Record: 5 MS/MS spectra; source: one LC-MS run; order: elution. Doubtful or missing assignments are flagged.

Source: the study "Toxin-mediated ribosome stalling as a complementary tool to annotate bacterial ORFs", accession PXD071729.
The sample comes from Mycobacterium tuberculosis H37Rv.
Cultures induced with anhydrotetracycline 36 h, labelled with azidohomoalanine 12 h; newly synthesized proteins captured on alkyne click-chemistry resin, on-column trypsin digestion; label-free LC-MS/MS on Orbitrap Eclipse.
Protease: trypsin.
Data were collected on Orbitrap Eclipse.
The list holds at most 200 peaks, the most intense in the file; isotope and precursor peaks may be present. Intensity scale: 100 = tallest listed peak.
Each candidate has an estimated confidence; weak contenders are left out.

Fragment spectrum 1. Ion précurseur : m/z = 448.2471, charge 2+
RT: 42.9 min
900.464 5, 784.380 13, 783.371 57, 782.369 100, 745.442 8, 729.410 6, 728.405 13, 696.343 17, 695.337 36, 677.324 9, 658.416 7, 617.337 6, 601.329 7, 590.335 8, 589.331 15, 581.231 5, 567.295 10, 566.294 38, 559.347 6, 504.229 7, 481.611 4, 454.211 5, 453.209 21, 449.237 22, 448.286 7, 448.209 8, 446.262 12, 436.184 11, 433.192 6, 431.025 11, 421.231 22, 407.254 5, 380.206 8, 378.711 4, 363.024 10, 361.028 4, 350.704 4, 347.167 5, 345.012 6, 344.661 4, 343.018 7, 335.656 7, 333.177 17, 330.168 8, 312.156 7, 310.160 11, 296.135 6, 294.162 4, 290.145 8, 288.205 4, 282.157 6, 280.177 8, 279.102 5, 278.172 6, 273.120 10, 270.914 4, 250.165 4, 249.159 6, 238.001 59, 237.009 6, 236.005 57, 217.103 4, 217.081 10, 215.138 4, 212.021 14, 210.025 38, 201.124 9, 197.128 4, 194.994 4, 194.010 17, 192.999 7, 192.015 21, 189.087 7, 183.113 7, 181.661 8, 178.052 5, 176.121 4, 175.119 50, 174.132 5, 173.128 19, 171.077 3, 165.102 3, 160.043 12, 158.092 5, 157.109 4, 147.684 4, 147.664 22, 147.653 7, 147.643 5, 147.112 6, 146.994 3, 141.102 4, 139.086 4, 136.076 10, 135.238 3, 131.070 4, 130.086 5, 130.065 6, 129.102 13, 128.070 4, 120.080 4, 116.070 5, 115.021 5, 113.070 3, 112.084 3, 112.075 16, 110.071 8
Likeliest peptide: unidentified
Part of the spectrum fits: GHTHAPSVLIGEK, 3+, precursor 449.25. Ions: y1 147.112, b3 296.135, y3 333.177, b4 433.192, y4 446.262, b5 504.229, y5 559.347, y6 658.416, y7 745.442, b9 900.464

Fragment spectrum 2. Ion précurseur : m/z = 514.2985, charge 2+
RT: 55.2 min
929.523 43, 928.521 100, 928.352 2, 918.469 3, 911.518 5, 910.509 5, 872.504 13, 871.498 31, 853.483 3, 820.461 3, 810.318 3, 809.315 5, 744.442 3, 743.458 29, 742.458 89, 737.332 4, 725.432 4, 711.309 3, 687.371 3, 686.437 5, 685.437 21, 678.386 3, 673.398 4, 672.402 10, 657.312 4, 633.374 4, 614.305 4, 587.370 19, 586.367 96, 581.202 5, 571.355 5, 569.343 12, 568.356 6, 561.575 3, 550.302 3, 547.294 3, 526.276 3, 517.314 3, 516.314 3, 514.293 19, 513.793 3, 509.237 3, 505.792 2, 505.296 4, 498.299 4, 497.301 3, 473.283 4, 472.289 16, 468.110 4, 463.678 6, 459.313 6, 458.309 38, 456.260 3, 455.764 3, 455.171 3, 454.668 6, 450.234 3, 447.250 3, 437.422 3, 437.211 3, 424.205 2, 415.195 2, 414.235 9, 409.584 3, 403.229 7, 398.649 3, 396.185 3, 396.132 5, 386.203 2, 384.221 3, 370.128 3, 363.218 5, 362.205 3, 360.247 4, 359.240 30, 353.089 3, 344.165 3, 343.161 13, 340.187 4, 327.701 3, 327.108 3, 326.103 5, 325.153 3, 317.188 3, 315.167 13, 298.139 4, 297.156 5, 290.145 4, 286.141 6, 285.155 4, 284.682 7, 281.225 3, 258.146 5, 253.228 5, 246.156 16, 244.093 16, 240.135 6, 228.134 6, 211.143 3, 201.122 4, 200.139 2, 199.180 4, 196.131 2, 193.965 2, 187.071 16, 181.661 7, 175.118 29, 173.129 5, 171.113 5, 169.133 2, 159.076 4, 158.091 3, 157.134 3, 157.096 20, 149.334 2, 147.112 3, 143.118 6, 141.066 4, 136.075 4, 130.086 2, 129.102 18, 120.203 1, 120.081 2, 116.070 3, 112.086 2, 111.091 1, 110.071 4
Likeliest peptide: [Acetyl]-LQSAAGVLAR (low, 50%) / anything else (low, 50%)
Fragment annotation:
586.367  y6
458.309  y4
359.240  y3
175.118  y1
587.370  y6+i
246.156  y2
569.343  y6-NH3
228.134  int(AGV)
459.313  y4+i
505.296  precursor-H2O²⁺
498.299  y5-NH3
158.091  y1-NH3
744.442  y8
853.483  b9
112.086  immonium R-NH3

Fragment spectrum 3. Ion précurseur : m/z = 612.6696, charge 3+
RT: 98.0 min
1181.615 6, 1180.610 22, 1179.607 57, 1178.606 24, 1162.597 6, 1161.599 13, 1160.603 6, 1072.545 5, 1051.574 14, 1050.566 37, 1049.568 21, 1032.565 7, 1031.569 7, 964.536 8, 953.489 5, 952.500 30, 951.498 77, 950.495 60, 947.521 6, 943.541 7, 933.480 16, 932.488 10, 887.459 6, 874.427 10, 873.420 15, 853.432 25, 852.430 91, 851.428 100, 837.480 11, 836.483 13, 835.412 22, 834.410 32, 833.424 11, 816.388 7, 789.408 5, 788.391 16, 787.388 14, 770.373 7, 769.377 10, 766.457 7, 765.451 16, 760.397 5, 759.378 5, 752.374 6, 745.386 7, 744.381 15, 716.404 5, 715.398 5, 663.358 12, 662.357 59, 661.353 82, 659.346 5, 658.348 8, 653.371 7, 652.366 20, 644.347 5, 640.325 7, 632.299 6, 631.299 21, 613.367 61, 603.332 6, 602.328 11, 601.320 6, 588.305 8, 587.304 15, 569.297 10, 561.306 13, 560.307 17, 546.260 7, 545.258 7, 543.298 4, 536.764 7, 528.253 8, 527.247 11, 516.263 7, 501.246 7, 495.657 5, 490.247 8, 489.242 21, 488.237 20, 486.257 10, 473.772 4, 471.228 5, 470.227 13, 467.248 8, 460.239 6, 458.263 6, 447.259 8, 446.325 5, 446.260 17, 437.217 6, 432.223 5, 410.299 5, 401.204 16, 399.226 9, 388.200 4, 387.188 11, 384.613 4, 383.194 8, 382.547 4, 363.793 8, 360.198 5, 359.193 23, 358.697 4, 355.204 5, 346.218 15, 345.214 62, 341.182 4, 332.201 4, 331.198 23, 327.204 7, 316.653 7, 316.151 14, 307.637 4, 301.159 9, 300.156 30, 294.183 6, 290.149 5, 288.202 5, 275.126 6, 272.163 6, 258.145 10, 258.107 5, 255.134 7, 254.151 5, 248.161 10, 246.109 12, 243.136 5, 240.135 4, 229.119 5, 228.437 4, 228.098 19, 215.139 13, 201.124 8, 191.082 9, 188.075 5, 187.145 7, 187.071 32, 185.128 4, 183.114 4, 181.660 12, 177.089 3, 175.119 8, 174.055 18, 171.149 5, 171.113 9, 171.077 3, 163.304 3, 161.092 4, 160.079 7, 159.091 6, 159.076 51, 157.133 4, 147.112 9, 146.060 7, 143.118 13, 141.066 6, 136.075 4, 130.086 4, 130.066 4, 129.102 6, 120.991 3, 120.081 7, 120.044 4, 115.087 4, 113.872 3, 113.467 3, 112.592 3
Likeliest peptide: none found

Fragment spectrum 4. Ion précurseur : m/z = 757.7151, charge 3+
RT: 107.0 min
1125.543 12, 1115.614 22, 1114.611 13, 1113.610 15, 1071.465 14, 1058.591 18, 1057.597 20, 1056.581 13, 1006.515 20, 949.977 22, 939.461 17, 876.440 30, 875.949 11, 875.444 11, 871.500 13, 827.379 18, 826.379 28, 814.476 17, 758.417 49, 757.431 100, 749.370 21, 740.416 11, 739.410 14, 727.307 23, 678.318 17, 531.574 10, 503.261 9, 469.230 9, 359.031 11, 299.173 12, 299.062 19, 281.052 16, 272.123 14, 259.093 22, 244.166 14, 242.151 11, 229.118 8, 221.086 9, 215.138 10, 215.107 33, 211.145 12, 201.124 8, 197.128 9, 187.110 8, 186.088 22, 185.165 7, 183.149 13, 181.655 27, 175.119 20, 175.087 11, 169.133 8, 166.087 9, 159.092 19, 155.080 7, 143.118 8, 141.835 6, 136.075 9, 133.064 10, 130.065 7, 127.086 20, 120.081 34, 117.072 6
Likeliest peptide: no peptide assigned

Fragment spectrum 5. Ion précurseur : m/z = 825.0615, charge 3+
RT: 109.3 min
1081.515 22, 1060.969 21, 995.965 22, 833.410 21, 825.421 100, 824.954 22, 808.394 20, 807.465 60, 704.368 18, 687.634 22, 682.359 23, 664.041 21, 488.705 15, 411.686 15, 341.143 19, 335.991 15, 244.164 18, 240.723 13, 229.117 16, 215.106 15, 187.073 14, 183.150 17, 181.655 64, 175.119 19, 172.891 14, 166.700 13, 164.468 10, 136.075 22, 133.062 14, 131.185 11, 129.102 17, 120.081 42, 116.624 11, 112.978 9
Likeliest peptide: unidentified